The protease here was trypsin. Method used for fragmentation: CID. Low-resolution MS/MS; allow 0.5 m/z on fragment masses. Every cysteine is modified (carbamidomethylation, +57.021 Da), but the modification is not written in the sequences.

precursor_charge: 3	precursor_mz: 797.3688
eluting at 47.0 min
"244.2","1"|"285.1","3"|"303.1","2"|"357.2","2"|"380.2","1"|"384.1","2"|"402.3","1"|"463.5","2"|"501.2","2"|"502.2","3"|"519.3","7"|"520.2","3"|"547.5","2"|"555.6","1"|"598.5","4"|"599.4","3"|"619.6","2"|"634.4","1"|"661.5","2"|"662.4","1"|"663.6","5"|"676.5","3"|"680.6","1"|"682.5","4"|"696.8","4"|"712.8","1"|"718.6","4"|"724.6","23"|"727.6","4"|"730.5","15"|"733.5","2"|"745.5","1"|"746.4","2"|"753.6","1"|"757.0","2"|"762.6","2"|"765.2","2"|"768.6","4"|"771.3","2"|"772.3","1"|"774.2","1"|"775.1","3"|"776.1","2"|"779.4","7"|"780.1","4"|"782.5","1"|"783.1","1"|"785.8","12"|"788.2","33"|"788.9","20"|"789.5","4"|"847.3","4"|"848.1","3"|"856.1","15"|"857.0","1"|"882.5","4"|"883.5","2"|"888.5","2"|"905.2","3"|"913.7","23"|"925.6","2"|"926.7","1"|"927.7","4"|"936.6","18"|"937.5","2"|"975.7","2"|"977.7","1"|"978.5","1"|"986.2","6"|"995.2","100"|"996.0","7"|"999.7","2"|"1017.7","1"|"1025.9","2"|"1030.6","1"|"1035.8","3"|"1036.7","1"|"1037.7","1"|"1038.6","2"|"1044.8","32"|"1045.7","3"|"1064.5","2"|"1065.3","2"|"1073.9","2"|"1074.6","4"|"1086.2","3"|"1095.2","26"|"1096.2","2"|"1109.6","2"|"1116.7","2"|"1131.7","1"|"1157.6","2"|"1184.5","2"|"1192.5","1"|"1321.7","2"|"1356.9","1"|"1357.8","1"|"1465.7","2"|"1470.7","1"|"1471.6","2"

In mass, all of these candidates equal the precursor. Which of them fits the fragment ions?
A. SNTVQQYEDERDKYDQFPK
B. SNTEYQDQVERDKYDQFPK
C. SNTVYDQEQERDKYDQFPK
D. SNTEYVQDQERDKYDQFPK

Answer: C
Matching b and y ions: 18 for A, 16 for B, 22 for C and 17 for D.

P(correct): 99%
Identified fragments:
ion	m/z
b3-H2O	285.1
b4-H2O	384.1
y4-NH3	502.2
y4	519.3
y4 iso1	520.2
b12-H2O++ or y17-H2O+++	724.6
y11++	727.6
y17+++	730.5
y6-H2O	779.4
b13-H2O++	788.2
y13++	856.1
y14++	913.7
b15++	936.6
y15++	995.2
y16++	1044.8
y17++	1095.2